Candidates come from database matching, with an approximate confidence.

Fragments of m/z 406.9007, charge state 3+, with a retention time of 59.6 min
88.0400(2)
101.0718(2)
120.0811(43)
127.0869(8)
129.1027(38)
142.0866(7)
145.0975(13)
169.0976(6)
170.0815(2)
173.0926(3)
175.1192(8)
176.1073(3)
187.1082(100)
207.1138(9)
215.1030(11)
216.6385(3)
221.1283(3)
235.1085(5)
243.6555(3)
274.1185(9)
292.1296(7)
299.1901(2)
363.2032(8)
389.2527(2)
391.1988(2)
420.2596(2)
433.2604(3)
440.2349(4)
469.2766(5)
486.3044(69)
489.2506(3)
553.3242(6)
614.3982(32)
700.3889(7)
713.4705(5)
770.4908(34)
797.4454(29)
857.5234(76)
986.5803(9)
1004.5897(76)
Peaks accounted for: 175.12 y1 | 389.25 y3 | 486.30 y4 | 243.66 y4++ | 614.40 y5 | 713.47 y6 | 770.49 y7 | 857.52 y8 | 1004.59 y9 | 215.10 b2 | 469.28 y4-NH3 | 299.19 y5-NH3++ | 420.26 y8-H2O++ | 986.58 y9-H2O | 88.04 a1 | 187.11 a2 | 207.11 int FS-CO | 235.11 int FS | 274.12 int FSG-H2O | 292.13 int FSG | 391.20 int VFSG | 120.08 immonium F
Assignment: DVFSGVKPLTR
Estimated confidence: very strong, 99%
Mods: none; Formula: C55H91N15O16; Monoisotopic mass: 1217.6768 Da; Explained intensity: 77%; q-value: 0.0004; Protein: WASH complex subunit 5 (WASHC5, Q12768); Residues: 455-465; Protein's organism: Homo sapiens
Likely also present: TAFTPFLHQR, 3+, precursor 406.55. Ions: 173.09 b2 | 440.23 y3 | 553.32 y4 | 700.39 y5 | 797.45 y6

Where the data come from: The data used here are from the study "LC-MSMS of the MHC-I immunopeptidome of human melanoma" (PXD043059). Sample organism: Homo sapiens. Conditions of this sample: extract: MHC class I immunoprecipitated peptides. The peptides were not produced by a protease digestion step. Spectra were acquired on orbitrap.